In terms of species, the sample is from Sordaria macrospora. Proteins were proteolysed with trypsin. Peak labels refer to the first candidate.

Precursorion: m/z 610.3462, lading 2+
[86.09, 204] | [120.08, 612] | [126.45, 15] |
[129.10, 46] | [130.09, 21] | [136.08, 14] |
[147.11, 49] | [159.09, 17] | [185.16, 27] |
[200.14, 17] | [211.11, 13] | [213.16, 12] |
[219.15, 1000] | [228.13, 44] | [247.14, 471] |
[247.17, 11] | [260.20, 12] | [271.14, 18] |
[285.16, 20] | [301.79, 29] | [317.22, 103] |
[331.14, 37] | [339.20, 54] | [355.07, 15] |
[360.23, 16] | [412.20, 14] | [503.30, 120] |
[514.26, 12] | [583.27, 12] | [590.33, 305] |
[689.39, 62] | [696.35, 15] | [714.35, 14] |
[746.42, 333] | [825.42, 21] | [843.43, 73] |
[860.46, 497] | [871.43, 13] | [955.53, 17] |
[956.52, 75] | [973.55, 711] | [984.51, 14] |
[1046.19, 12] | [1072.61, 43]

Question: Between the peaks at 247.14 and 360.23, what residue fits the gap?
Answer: The gap is 113.09, which matches leucine or isoleucine (L/I), residue mass 113.08.

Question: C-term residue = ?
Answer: Lysine, symbol K.

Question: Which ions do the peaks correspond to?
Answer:
imm(L/I): 86.09
imm(F): 120.08
y1-H2O: 129.10
y1-NH3: 130.09
y1: 147.11
imm(W): 159.09
internal VL-CO: 185.16
internal LN-CO: 200.14
internal VL: 213.16
a2: 219.15
internal LN: 228.13
b2: 247.14
y2: 260.20
internal NGV: 271.14
internal LNG: 285.16
y3: 317.22
internal SWG: 331.14
b3: 360.23
y4: 503.30
b5-NH3: 514.26
y5: 590.33
y6: 689.39
y7: 746.42
y8-NH3: 843.43
y8: 860.46
y9-H2O: 955.53
y9-NH3: 956.52
y9: 973.55
y10: 1072.61

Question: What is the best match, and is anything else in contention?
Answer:
  FVLNGVSWGLK - 99%

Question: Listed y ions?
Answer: y1, y2, y3, y4, y5, y6, y7, y8, y9 and y10.

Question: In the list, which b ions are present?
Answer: b2 and b3.

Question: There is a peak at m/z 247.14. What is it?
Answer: The annotation at m/z 247.14 is b2, which stands for the first 2 residues (FV), charge 1+.